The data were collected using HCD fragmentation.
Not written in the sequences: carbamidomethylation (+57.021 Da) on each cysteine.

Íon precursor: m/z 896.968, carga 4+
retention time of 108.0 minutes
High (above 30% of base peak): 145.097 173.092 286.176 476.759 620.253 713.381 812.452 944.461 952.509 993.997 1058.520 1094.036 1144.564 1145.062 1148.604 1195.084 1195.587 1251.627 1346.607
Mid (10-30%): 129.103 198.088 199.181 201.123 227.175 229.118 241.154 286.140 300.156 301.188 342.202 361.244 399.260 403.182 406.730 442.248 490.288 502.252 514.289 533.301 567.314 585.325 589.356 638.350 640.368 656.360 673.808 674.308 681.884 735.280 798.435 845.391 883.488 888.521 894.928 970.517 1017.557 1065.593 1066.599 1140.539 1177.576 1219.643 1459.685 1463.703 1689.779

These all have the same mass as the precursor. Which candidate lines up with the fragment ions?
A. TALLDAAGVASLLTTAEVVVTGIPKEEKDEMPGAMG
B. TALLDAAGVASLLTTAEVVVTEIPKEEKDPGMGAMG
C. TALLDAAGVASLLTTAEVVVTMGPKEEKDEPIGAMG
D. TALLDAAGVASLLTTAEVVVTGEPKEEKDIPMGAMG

B fits best. Match counts for b and y ions: 20 for A, 25 for B, 21 for C and 20 for D.

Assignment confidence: 99%
Matched peaks: 145.10 a2, 173.09 b2, 199.18 int. LL-CO, 201.12 int. SL, 227.18 int. LL, 229.12 int. LD, 286.18 b3, 300.16 int. LDA, 342.20 int. LLD, 399.26 b4, 403.18 int. TTAE, 514.29 b5, 567.31 b6-H2O, 585.33 b6, 620.25 y7, 638.35 b7-H2O, 656.36 b7, 673.81 y13²⁺, 674.31 y13²⁺+i, 713.38 b8, 735.28 y8, 812.45 b9, 845.39 y16²⁺, 883.49 b10, 894.93 y17²⁺, 944.46 y18²⁺, 952.51 b11-H2O, 970.52 b11, 994.00 y19²⁺, 1058.52 y20²⁺, 1065.59 b12-H2O, 1066.60 b12-H2O+i, 1094.04 y21²⁺, 1144.56 y22²⁺, 1145.06 y22²⁺+i, 1195.08 y23²⁺, 1195.59 y23²⁺+i, 1251.63 y24²⁺, 1346.61 y13, 1459.69 y14, 1689.78 y16
Apparently also in the isolation window: GTGLDEAMEWLVETLK (2+), giving 361.24 y3, 490.29 y4, 589.36 y5, 888.52 y7, 1017.56 y8, 1148.60 y9, 1219.64 y10, 1463.70 y12